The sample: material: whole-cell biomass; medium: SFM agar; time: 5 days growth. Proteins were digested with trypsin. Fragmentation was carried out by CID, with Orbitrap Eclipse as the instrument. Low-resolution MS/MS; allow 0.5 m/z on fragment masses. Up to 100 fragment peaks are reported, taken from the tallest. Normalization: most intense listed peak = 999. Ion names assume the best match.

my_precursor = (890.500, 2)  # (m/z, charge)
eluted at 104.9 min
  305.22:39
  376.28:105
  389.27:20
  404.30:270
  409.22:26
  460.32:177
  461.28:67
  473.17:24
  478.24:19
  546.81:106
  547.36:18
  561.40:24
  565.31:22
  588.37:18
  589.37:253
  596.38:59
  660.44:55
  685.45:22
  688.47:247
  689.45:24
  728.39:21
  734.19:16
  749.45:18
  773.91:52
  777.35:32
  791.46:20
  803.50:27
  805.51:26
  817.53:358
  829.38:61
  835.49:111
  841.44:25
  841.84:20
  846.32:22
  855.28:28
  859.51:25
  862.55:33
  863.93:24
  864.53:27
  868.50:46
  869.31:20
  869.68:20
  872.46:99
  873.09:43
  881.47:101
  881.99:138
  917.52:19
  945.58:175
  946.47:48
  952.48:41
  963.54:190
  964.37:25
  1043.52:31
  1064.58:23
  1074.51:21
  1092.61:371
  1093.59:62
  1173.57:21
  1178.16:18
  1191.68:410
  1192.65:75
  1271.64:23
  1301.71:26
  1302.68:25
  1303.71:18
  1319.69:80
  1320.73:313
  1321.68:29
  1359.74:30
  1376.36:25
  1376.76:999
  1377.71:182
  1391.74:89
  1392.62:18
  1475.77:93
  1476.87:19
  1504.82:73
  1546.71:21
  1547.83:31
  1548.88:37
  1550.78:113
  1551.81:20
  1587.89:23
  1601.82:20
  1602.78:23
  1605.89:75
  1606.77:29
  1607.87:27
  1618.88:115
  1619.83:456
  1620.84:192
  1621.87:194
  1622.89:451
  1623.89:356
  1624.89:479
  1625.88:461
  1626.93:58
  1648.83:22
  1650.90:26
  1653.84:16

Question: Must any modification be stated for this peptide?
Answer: Yes. Modification(s): a TMTpro tag on the N-terminus.

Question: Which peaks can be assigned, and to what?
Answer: 389.27 (y3+ +LTR), 460.32 (y4+ +A), 835.49 (y7+ +FVE), 963.54 (y8+ +Q), 1092.61 (y9+ +E), 546.81 (y9++), 1191.68 (y10+ +V), 596.38 (y10++), 1319.69 (y11+ +Q), 1376.76 (y12+ +G), 404.30 (b1+ +(tmtpro)-V), 817.53 (b5+), 945.58 (b6+ +Q), 1320.73 (b9+ +FVE), 1391.74 (b10+ +A), 1504.82 (b11+ +L), 1605.89 (b12+ +T), 1301.71 (y11-H2O+), 1359.74 (y12-NH3+), 1587.89 (b12-H2O+), 376.28 (a1+), 561.40 (a3+), 589.37 (y5+ or b3+), 688.47 (b4+ or y6+), 881.47 (p-H2O++), 964.37 (y8+ isotope), 1093.59 (y9+ isotope), 1192.65 (y10+ isotope), 1321.68 (b9+ isotope), 1377.71 (y12+ isotope), 1392.62 (b10+ isotope), 1606.77 (b12+ isotope)

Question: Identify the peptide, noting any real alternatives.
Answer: (tmtpro)-VGQVEQFVEALTR
Estimated confidence: secure, 99%

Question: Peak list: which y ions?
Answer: y3, y4, y7, y8, y9, y10, y11 and y12.

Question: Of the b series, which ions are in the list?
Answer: b1, b5, b6, b9, b10, b11 and b12.

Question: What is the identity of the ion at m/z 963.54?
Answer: m/z 963.54 corresponds to y8+, i.e. the last 8 residues (QFVEALTR), charge 1+.

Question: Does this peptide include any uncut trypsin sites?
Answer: The peptide contains none.